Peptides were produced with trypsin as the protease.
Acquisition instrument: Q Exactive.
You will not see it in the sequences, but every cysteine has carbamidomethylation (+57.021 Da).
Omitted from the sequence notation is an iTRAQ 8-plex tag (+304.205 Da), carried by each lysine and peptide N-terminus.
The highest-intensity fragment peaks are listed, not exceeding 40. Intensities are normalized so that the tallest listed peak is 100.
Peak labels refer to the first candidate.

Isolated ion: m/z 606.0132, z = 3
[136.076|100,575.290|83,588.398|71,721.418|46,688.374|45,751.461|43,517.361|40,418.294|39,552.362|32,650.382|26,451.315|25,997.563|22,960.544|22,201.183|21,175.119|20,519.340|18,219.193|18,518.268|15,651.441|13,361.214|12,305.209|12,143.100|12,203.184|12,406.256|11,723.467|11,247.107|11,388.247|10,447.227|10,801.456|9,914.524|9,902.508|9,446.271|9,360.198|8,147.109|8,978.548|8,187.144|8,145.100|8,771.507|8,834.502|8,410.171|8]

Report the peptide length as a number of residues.
Its length is 14 residues.

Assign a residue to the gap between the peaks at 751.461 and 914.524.
They sit 163.063 apart, and that matches tyrosine (Y) (residue mass 163.063).

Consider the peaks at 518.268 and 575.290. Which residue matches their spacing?
Subtraction gives 57.022, which matches the residue mass of glycine (G) (57.021).

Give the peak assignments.
175.119 y1
360.198 y3
447.227 y4
518.268 y5
575.290 y6
688.374 y7
801.456 y8
902.508 y9
418.294 b1
517.361 b2
588.398 b3
751.461 b4
914.524 b5
997.563 b6-H2O
723.467 a4
136.076 imm(Y)

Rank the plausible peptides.
LVAYYTLIGASGQR, firm